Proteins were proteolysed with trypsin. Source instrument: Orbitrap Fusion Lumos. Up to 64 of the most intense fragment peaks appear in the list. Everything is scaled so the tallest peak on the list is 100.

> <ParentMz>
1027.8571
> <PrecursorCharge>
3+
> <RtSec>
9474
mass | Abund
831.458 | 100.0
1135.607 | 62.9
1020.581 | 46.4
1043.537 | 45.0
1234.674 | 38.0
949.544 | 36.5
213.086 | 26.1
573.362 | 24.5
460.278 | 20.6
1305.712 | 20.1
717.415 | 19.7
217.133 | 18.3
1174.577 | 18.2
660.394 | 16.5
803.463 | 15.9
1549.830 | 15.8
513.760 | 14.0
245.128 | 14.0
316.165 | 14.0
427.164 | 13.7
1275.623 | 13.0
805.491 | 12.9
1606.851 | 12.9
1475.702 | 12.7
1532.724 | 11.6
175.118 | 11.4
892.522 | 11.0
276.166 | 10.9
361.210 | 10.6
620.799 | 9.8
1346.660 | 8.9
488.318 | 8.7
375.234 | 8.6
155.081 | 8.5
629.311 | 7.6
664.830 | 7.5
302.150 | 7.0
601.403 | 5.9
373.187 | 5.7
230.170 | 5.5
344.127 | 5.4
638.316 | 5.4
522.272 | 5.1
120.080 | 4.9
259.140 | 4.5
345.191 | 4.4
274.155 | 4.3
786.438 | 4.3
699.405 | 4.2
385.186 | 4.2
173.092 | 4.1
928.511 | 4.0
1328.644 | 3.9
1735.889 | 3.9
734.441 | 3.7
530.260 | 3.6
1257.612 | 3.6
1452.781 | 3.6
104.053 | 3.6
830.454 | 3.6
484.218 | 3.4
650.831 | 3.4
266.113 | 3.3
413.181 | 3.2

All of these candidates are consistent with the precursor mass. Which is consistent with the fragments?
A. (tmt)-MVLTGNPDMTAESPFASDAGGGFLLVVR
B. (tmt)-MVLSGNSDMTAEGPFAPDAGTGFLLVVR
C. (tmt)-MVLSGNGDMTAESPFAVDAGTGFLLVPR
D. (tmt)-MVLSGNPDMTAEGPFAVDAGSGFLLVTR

D, (tmt)-MVLSGNPDMTAEGPFAVDAGSGFLLVTR. In terms of matched b and y ions, the counts are 4 for A, 7 for B, 7 for C and 29 for D.

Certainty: 0.99
Peak annotations: 104.05 is imm(M), 120.08 is imm(F), 155.08 is internal-GP, 173.09 is internal-TA, 175.12 is y1, 213.09 is internal-PD, 217.13 is internal-PF-CO, 230.17 is whole tag, 245.13 is internal-PF, 259.14 is y2-NH3, 276.17 is y2, 302.15 is internal-GPF, 316.17 is internal-PFA, 344.13 is internal-PDM, 361.21 is b1, 373.19 is internal-GPFA, 375.23 is y3, 460.28 is b2, 488.32 is y4, 530.26 is internal-PFAVD, 573.36 is b3, 601.40 is y5, 660.39 is b4, 699.41 is b5-H2O, 717.42 is b5, 803.46 is a6, 805.49 is y7, 831.46 is b6, 892.52 is y8, 928.51 is b7, 949.54 is y9, 1020.58 is y10, 1043.54 is b8, 1135.61 is y11, 1174.58 is b9, 1234.67 is y12, 1257.61 is b10-H2O, 1275.62 is b10, 1305.71 is y13, 1328.64 is b11-H2O, 1346.66 is b11, 1452.78 is y14, 1475.70 is b12, 1532.72 is b13, 1549.83 is y15, 1606.85 is y16, 1735.89 is y17